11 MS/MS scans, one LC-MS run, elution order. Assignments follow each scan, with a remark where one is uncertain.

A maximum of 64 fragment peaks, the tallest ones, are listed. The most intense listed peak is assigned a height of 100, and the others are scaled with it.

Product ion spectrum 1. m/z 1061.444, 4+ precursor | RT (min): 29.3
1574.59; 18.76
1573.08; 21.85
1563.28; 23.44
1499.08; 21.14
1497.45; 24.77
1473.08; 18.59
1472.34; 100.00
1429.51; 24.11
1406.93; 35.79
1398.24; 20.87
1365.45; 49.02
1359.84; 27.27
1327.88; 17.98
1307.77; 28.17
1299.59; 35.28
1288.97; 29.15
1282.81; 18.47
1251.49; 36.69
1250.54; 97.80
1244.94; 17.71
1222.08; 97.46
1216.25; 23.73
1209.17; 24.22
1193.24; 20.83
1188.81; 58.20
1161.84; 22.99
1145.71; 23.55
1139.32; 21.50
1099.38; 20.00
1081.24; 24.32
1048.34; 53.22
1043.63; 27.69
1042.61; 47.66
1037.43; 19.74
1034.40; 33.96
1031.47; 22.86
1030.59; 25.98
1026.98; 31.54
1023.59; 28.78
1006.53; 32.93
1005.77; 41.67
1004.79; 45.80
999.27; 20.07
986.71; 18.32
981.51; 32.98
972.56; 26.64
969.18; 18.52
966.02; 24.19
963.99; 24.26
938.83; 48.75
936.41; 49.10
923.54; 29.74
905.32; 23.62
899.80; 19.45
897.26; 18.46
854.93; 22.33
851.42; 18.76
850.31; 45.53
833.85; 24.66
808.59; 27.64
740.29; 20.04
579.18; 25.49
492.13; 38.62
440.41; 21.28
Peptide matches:
- M[Oxidation]YEQTAQEQTAEQQSADQKGDDDVVEAEYEEVSDDDK selected as M+3 | low, 55%
- M[Oxidation]YEQTAQEQTAEQ[Deamidated]QSADQKGDDDVVEAEYEEVSDDDK selected as M+2 | very low, 10%
- M[Oxidation]YEQTAQEQ[Deamidated]TAEQQSADQKGDDDVVEAEYEEVSDDDK selected as M+2 | very low, 10%
- M[Oxidation]YEQTAQEQTAEQQ[Deamidated]SADQKGDDDVVEAEYEEVSDDDK selected as M+2 | very low, 10%
Deamidation and a 13C precursor both add about 1 Da.
Observed mass: 4241.747 Da (M+3 peak)
Annotation, assuming the first: y26++ at 1472.34, y8 at 936.41, y25+++ at 938.83, b18++ at 1042.61, b7-H2O at 850.31, y4 at 492.13, b25++ at 1406.93, y11 at 1299.59, b23++ at 1307.77, y5 at 579.18, b6 at 740.29, y9 at 1099.38, b7-H2O iso1 at 851.42, y17++ at 986.71

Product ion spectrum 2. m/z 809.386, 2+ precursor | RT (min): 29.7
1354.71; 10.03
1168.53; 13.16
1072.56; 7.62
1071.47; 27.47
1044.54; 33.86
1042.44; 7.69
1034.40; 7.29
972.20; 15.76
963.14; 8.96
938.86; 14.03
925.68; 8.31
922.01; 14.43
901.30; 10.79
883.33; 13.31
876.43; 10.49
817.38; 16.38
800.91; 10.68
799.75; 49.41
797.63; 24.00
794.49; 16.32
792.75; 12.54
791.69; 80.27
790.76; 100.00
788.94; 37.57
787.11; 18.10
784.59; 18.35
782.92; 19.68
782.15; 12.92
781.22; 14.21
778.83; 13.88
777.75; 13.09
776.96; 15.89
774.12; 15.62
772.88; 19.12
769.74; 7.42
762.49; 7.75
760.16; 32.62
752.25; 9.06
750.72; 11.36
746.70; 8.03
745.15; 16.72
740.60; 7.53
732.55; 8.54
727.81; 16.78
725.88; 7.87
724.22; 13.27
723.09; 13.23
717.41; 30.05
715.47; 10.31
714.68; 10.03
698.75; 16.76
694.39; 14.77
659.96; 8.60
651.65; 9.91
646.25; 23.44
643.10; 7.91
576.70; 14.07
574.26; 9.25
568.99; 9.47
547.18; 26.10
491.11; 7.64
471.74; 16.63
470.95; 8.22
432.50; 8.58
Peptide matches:
- N[Deamidated]EETVDIVAVDEQR | medium, 65%
Observed mass: 1616.757 Da
Annotation: y9 at 1044.54, y6 at 717.41, b10 at 1071.47, y4 at 547.18, y5 at 646.25, b8-H2O at 883.33, b11-H2O at 1168.53, b8 at 901.30, b5 at 574.26, b10 iso1 at 1072.56

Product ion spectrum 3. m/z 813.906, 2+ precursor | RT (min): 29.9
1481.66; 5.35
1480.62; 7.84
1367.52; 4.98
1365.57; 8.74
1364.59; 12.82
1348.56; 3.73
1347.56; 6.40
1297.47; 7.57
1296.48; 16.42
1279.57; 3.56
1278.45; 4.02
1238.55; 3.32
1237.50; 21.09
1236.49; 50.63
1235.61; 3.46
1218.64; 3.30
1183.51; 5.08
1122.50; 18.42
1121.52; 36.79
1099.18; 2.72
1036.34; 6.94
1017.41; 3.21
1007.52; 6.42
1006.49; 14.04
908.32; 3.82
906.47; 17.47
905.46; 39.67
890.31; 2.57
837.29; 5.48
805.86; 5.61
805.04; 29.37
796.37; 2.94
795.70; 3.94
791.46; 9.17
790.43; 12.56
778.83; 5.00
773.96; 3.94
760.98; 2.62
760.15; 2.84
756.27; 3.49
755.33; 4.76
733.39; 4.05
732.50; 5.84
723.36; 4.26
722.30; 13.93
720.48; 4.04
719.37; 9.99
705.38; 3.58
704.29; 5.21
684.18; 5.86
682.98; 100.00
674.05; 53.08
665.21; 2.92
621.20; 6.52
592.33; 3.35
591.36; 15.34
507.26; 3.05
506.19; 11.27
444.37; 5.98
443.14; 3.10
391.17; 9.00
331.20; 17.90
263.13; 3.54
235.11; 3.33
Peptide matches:
- YVQDN[Deamidated]TDAQFIALK | high, 98%
Modified residues: deamidation on N5
Calculated monoisotopic mass: 1625.7937 Da
Observed mass: 1625.797 Da
Annotation: y12++ at 682.98, y12-H2O++ at 674.05, y11 at 1236.49, y8 at 905.46, y10 at 1121.52, parent-H2O++ at 805.04, y11 iso1 at 1237.50, y10 iso1 at 1122.50, y3 at 331.20, y8 iso1 at 906.47, b11 at 1296.48, y5 at 591.36, y9 at 1006.49, b6 at 722.30, y12 at 1364.59, y7 at 790.43, b4 at 506.19, y6 at 719.37, b3 at 391.17, y12 iso1 at 1365.57, b13 at 1480.62, b11 iso1 at 1297.47, b9 at 1036.34, b5 at 621.20, y9 iso1 at 1007.52, y12-NH3 at 1347.56, y13++ at 732.50, b7 at 837.29, b13 iso1 at 1481.66, b6-H2O at 704.29, b10 at 1183.51, b12 at 1367.52, b6 iso1 at 723.36, y6 iso1 at 720.48, b11-H2O at 1278.45, b8 at 908.32, y12-NH3 iso1 at 1348.56, b2 at 263.13, y5 iso1 at 592.33, a2 at 235.11, y11-H2O at 1218.64, b4 iso1 at 507.26, b8-H2O at 890.31

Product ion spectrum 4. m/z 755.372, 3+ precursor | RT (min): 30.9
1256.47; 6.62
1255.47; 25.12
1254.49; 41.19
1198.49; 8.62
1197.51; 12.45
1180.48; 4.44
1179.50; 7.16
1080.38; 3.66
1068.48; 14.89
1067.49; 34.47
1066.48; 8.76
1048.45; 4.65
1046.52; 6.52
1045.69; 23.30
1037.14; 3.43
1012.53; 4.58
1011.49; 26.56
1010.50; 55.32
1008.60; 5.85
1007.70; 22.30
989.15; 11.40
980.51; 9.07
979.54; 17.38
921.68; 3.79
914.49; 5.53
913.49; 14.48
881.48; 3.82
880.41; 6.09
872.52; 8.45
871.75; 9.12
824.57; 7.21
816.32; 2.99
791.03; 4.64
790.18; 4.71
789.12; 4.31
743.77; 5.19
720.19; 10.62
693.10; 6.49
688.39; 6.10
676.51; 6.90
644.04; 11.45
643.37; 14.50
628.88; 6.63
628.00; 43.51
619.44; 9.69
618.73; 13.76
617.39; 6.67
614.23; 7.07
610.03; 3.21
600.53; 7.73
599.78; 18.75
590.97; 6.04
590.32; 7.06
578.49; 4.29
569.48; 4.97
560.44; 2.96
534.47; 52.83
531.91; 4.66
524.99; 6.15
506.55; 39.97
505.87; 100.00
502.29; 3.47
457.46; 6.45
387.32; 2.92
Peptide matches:
- DAN[Deamidated]GAHITVVSMGPPQADDVLR | fairly high, 85%
Modified residues: deamidation on N3
Calculated monoisotopic mass: 2263.0903 Da
Observed mass: 2263.094 Da
Annotation: y9++ at 505.87, y9 at 1010.50, b13++ at 628.00, b13 at 1254.49, y10 at 1067.49, y9 iso1 at 1011.49, b13 iso1 at 1255.47, b21++ at 1045.69, y11++ or b12++ at 599.78, b10 at 979.54, y10 iso1 at 1068.48, y12++ at 643.37, y8 at 913.49, b13-H2O++ at 618.73, b12 at 1197.51, b20++ at 989.15, b10 iso1 at 980.51, b11 at 1066.48, b17++ at 824.57, b12-H2O at 1179.50, b14++ at 676.51, y5 at 617.39, y6 at 688.39, b9 at 880.41, y8 iso1 at 914.49, b11-H2O at 1048.45, b9 iso1 at 881.48, y4 at 502.29, y7 at 816.32, y3 at 387.32

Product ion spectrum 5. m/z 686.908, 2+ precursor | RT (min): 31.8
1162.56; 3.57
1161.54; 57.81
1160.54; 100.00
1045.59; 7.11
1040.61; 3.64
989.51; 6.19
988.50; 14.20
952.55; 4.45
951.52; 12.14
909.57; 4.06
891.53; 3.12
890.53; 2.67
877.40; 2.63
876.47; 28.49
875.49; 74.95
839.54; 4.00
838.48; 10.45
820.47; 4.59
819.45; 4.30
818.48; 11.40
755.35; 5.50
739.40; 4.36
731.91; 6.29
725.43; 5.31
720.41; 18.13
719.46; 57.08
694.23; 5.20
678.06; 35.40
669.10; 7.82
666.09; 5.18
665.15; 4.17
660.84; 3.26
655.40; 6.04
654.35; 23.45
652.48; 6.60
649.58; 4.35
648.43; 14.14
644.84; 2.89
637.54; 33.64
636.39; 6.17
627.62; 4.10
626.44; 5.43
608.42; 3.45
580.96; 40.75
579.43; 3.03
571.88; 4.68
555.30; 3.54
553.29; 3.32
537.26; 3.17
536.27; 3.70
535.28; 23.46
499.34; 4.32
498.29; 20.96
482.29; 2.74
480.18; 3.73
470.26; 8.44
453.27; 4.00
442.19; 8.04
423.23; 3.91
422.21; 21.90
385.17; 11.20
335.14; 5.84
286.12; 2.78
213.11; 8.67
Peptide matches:
- VLN[Deamidated]GLGVAIISTSK | high, 99%
Modified residues: deamidation on N3
Calculated monoisotopic mass: 1371.7973 Da
Observed mass: 1371.801 Da
Annotation: y12 at 1160.54, y9 at 875.49, y12 iso1 at 1161.54, y7 at 719.46, y12++ at 580.96, parent-H2O++ at 678.06, y13++ at 637.54, y9 iso1 at 876.47, y5 at 535.28, b7 at 654.35, y4 at 422.21, b5 at 498.29, y7 iso1 at 720.41, y10 at 988.50, y6 at 648.43, b10 at 951.52, y8 at 818.48, b4 at 385.17, b9 at 838.48, b2 at 213.11, a5 at 470.26, y11 at 1045.59, y10 iso1 at 989.51, b7-H2O at 636.39, b7 iso1 at 655.40, y3 at 335.14, b8 at 725.43, b9-H2O at 820.47, b10 iso1 at 952.55, y6 iso1 at 649.58, b5 iso1 at 499.34, y8 iso1 at 819.45, b9 iso1 at 839.54, y4 iso1 at 423.23, b5-H2O at 480.18, y5 iso1 at 536.27, b6 at 555.30

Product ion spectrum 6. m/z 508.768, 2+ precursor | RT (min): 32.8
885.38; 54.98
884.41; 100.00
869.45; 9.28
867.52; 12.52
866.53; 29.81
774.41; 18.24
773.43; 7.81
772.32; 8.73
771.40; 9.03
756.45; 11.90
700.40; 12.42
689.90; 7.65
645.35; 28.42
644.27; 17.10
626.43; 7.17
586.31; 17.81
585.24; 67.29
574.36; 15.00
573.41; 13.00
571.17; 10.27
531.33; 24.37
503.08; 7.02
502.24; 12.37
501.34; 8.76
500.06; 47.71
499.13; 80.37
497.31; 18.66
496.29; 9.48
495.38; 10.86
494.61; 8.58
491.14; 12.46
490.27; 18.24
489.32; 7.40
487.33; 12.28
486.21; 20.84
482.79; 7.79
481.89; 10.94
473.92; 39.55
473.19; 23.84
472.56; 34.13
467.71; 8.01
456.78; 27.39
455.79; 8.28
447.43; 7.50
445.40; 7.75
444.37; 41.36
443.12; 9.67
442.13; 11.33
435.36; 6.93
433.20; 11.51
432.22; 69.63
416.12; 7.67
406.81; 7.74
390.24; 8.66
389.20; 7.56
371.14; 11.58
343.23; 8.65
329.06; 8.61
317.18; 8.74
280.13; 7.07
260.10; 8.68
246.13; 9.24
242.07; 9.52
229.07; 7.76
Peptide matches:
- TVGDIVN[Deamidated]ALN | high, 99%
Modified residues: deamidation on N7
Calculated monoisotopic mass: 1015.5186 Da
Observed mass: 1015.521 Da
Annotation: b9 at 884.41, y4 at 432.22, b6 at 585.24, b9 iso1 at 885.38, y5 at 531.33, b5 at 486.21, b6 iso1 at 586.31, y6 at 644.27, b7 at 700.40, y4 iso1 at 433.20, y2 at 246.13, b8 at 771.40, y3 at 317.18, y2-NH3 at 229.07

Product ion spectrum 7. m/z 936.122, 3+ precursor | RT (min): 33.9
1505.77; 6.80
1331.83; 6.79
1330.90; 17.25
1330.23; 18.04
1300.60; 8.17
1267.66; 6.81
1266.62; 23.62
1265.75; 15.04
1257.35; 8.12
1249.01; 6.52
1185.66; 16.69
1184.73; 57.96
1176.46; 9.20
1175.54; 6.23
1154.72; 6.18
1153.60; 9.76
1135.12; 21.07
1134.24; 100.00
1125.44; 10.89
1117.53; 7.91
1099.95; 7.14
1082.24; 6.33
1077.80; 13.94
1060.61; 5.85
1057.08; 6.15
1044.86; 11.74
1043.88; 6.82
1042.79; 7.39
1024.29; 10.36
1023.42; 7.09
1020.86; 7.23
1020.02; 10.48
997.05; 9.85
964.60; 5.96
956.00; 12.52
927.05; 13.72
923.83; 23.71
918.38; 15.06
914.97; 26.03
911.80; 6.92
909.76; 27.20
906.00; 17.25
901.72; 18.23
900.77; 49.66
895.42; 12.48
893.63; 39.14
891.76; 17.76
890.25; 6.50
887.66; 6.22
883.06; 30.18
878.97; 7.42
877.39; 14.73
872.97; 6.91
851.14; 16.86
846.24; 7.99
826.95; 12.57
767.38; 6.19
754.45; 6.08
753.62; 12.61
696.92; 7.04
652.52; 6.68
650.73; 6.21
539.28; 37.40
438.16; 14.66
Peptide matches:
- LVERPMQPYYDIFEEQDITYQK selected as M+1 | high, 99%
Modified residues: none
Calculated monoisotopic mass: 2804.3367 Da
Observed mass: 2805.344 Da (M+1 peak)
Annotation: b18++ at 1134.24, b19++ at 1184.73, y4 at 539.28, b21++ at 1330.23, b14++ at 891.76, y7-H2O at 877.39, y3 at 438.16, b17++ at 1077.80, b12++ at 753.62, b13++ at 826.95, b15++ at 956.00, y7 at 895.42, b16++ at 1020.02, y8 at 1024.29, y9 at 1153.60, y10 at 1300.60, b20-H2O++ at 1257.35, b11++ at 696.92, b12 at 1505.77, y5 at 652.52, b19-H2O++ at 1175.54, y10++ at 650.73, y6 at 767.38

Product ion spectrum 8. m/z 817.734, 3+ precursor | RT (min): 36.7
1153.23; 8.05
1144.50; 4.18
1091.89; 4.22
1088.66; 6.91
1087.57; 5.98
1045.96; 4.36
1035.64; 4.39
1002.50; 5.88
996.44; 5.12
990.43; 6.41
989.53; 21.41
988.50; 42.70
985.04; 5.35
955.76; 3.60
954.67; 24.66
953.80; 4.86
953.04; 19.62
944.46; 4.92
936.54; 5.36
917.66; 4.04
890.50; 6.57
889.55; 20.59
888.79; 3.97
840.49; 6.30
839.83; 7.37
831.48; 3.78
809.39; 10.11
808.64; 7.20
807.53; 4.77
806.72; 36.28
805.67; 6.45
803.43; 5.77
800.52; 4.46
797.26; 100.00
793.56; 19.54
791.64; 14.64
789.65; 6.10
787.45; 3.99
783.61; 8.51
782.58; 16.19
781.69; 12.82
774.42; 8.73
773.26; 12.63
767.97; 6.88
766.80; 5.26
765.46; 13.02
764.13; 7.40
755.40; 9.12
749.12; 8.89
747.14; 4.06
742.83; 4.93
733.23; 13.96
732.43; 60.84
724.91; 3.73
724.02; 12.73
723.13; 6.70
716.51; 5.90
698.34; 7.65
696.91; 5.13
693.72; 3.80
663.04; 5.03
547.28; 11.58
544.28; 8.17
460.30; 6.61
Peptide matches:
- GVNC[Carbamidomethyl]INNFTDN[Deamidated]NVVDNLSTVLK | low, 45%
- GVNC[Carbamidomethyl]INNFTDNN[Deamidated]VVDNLSTVLK | very low, 25%
- GVNC[Carbamidomethyl]INN[Deamidated]FTDNNVVDNLSTVLK | very low, 10%
Same sequence; the site is what is uncertain.
Observed mass: 2450.180 Da
Annotation, assuming the first: b13++ at 732.43, y9 at 988.50, y17++ at 954.67, y9 iso1 at 989.53, y8 at 889.55, b17++ at 953.04, b14++ at 781.69, b14-H2O++ or b14-NH3++ at 773.26, y5 at 547.28, y7 at 774.42, b5 or y10++ at 544.28, b21++ at 1153.23, y4 at 460.30, y8 iso1 at 890.50, y15++ at 840.49, y10 at 1087.57, y13++ at 716.51, b18++ at 996.44

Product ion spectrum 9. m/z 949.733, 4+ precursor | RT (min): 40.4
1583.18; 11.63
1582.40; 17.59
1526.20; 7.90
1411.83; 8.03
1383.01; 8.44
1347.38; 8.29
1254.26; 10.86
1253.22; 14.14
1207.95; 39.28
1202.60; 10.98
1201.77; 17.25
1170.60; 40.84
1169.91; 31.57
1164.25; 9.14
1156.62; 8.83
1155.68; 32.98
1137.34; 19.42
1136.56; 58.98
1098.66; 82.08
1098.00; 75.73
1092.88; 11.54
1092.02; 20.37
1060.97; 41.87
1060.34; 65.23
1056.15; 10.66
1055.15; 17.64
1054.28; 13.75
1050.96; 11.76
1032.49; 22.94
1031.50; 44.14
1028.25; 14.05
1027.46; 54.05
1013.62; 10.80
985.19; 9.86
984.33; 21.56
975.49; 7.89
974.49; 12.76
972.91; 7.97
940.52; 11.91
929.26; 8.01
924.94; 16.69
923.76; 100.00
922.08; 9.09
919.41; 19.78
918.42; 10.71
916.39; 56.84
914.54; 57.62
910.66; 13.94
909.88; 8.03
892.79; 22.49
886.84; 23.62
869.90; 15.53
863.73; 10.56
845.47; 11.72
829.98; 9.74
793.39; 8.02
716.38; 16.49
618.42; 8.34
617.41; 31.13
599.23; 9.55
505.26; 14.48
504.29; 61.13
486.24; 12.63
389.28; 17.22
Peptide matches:
- LKAEGIADDDMYFDPLVKPISSVTSAGEEVLDTIR selected as M+1 | fairly high, 90%
Modified residues: none
Calculated monoisotopic mass: 3793.8972 Da
Observed mass: 3794.903 Da (M+1 peak)
Annotation: b31+++ at 1098.00, b19++ or b30+++ at 1060.34, y4 at 504.29, b32+++ at 1136.56, b29+++ at 1027.46, y9 at 1031.50, b34+++ at 1207.95, b33+++ at 1169.91, y5 at 617.41, y9 iso1 at 1032.49, b28+++ at 984.33, y3 at 389.28, y6 at 716.38, y4 iso1 at 505.26, b23++ at 1253.22, y8 at 974.49, y4-H2O at 486.24, y7 at 845.47, y9-H2O at 1013.62, b26++ at 1383.01, y5 iso1 at 618.42, b25++ at 1347.38, y8 iso1 at 975.49

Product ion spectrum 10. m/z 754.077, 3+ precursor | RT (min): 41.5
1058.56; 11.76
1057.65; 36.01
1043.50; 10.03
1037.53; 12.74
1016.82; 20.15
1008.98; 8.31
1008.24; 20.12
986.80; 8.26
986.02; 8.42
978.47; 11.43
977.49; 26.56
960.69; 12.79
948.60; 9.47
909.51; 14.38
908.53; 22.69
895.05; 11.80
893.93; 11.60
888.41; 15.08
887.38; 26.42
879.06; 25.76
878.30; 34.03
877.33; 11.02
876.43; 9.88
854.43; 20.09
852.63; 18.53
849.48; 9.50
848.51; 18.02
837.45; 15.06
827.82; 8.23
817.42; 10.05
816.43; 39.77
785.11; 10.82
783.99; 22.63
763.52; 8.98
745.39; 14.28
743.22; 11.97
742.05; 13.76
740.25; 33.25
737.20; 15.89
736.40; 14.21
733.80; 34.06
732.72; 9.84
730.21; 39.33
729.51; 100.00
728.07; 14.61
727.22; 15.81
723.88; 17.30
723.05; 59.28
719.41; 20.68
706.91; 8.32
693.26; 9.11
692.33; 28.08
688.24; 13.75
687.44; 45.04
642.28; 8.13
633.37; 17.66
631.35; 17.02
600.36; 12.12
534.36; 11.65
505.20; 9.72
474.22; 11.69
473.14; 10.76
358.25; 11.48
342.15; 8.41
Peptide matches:
- VELYPDVAPISVENFLN[Deamidated]LVK | fairly high, 85%
Modified residues: deamidation on N17
Calculated monoisotopic mass: 2259.2039 Da
Observed mass: 2259.209 Da
Annotation: y13++ at 723.05, y12++ at 687.44, b7 at 816.43, b19++ at 1057.65, y16++ at 878.30, y8 at 977.49, b8 at 887.38, y18++ at 1016.82, y7 at 848.51, b8 iso1 at 888.41, b15++ at 837.45, y4 at 474.22, b16++ at 893.93, y8 iso1 at 978.47, b7 iso1 at 817.42, b4 at 505.20, y7 iso1 at 849.48, b3 at 342.15, b13++ at 706.91, b12++ at 642.28

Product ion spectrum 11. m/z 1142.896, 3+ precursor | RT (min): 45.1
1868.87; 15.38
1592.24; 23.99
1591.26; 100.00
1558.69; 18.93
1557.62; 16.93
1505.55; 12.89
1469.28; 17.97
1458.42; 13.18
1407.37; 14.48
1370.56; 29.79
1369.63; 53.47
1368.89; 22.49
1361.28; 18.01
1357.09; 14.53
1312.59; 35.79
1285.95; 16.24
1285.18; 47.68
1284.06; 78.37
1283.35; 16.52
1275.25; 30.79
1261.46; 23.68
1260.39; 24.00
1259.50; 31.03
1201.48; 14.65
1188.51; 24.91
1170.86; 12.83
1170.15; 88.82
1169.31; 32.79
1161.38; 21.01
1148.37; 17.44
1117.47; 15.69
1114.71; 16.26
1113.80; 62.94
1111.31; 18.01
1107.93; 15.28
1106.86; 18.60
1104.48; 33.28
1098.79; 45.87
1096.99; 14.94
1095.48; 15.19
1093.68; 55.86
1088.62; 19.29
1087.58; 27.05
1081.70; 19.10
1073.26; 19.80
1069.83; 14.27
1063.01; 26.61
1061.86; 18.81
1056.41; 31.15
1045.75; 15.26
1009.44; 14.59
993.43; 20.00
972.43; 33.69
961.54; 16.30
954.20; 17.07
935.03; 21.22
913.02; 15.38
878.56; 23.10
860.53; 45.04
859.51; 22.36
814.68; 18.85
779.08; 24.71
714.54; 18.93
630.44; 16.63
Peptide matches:
- TQN[Deamidated]HSC[Carbamidomethyl]LMTDAPAEAQLDQLIDLGISIDEIL selected as M+1 | very low, 35%
- TQNHSC[Carbamidomethyl]LMTDAPAEAQLDQ[Deamidated]LIDLGISIDEIL selected as M+1 | very low, 30%
- TQNHSC[Carbamidomethyl]LMTDAPAEAQ[Deamidated]LDQLIDLGISIDEIL selected as M+1 | very low, 10%
- TQ[Deamidated]NHSC[Carbamidomethyl]LMTDAPAEAQLDQLIDLGISIDEIL selected as M+1 | very low, 10%
Observed mass: 3425.666 Da (M+1 peak)
Annotation, assuming the first: b29++ at 1591.26, b21++ at 1170.15, b23++ at 1284.06, b20++ at 1113.80, b25++ at 1369.63, b24++ at 1312.59, y9 at 972.43, b20-H2O++ at 1104.48, b23-H2O++ at 1275.25, y10 at 1087.58, y8 at 859.51, y10 iso1 at 1088.62, b14 iso1 at 1558.69, b15++ at 814.68, b27++ at 1469.28, b14 at 1557.62, y17 at 1868.87

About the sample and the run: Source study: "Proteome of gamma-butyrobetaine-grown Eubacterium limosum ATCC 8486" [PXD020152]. Sample source (organism): Eubacterium limosum. Recorded for this sample: strain: ATCC 8486; genome: CP019962.1; material: cells; treatment: gamma-butyrobetaine as growth substrate; dose: 50 mM; medium: defined anaerobic low salt medium. The proteins had been digested by trypsin. For these measurements the instrument was Orbitrap Fusion. Fragment tolerance: 0.5 m/z.